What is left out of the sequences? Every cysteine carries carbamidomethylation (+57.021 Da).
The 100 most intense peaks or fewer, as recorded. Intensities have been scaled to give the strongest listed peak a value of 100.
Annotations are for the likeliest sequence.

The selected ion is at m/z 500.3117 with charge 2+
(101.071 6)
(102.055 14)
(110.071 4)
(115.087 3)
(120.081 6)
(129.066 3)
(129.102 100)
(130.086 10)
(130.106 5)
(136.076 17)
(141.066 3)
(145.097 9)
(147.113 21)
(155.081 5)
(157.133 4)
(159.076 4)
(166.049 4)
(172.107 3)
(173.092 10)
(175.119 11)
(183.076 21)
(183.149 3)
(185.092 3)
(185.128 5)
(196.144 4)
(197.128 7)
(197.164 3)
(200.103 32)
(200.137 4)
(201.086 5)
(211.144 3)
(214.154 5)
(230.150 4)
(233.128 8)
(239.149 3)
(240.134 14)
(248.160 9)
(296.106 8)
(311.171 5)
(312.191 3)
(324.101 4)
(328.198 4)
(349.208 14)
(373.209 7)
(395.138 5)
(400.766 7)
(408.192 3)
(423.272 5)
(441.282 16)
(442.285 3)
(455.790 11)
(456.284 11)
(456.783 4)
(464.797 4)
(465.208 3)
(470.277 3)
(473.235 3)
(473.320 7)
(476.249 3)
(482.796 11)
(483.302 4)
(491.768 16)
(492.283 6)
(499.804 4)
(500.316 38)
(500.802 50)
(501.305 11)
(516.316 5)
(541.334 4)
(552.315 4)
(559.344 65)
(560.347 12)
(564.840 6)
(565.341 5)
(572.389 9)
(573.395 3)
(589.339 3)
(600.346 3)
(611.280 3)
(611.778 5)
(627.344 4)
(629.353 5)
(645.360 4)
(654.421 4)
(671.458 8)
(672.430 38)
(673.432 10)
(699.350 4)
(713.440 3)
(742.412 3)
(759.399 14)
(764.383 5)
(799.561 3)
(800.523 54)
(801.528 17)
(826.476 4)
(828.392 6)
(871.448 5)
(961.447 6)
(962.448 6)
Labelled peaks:
  147.113 y1
  248.160 y2
  349.208 y3
  559.344 y5
  672.430 y6
  800.523 y7
  400.766 y7²⁺
  464.797 y8²⁺
  200.103 b2
  328.198 b3
  441.282 b4
  129.102 y1-H2O
  130.086 y1-NH3
  230.150 y2-H2O
  541.334 y5-H2O
  654.421 y6-H2O
  455.790 y8-H2O²⁺
  456.284 y8-NH3²⁺
  183.076 b2-NH3
  311.171 b3-NH3
  423.272 b4-H2O
  172.107 a2
  500.316 precursor²⁺
  183.149 int(LP-CO)
  211.144 int(LP)
  312.191 int(PIT)
  101.071 Imm-Q
  130.106 y1-H2O+i
  442.285 b4+i
  456.783 y8-NH3²⁺+i
  560.347 y5+i
  673.432 y6+i
  801.528 y7+i
Matches: {"AQKLPITTK": "99%"}
Mass error: -3.6 ppm
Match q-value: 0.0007
Neutral mass: 998.609 Da
Specificity: one end was not made by the enzyme

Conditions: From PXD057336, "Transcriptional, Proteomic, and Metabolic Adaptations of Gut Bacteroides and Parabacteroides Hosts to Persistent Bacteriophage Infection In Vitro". Protease: trypsin. Tandem mass spectra were obtained on Orbitrap Exploris 480 by means of HCD fragmentation.